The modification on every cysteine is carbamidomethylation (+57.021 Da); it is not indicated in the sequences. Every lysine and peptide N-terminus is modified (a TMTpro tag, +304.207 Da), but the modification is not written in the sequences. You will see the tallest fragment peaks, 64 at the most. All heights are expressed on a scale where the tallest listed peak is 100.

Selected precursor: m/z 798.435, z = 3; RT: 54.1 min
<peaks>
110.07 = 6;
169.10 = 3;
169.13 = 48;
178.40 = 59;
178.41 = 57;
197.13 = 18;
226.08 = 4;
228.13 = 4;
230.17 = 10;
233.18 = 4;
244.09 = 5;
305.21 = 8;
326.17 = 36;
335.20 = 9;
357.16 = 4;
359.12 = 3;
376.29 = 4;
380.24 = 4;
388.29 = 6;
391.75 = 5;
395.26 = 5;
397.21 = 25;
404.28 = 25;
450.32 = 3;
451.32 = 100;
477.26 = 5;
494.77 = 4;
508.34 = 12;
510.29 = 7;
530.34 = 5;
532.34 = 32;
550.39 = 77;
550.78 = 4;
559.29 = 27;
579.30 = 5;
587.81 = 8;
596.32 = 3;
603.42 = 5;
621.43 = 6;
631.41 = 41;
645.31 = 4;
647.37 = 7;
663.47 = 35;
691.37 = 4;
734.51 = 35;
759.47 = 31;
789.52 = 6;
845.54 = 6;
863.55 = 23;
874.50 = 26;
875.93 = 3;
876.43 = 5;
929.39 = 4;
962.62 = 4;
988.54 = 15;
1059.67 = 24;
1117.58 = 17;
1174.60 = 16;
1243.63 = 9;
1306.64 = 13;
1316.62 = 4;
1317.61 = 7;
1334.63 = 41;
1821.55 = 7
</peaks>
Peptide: VQVQDNEGCPVEALVK - 99%
Theoretical neutral mass: 2392.2917 Da
Explained intensity: 71%
Backbone bonds with an ion: 15 of 15
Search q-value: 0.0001
Species: Homo sapiens
Observed mass: 2392.283 Da
Interpreted peaks: int. PV-CO (169.13); int. PV (197.13); int. QV (228.13); int. QD (244.09); intact tag (305.21); int. PVE (326.17); int. CPV (357.16); int. DNE (359.12); a1 (376.29); int. PVEA (397.21); b1 (404.28); y1 (451.32); int. PVEAL (510.29); y7++ (530.34); b2 (532.34); y2 (550.39); a3 (603.42); b3 (631.41); y3 (663.47); y4 (734.51); b4 (759.47); y5-H2O (845.54); y5 (863.55); b5 (874.50); y6 (962.62); b6 (988.54); y7 (1059.67); b7 (1117.58); b8 (1174.60); a9 (1306.64); b9-H2O (1316.62); b9-NH3 (1317.61); b9 (1334.63)

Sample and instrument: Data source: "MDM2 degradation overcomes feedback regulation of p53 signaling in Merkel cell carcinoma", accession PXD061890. Taxon: Homo sapiens. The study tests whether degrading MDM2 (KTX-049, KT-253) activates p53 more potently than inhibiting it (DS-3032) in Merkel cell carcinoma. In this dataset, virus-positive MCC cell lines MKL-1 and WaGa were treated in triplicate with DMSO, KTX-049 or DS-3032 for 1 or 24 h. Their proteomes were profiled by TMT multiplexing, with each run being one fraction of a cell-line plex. The enzyme used for digestion was trypsin. Spectra from Orbitrap Fusion Lumos, fragmentation method HCD.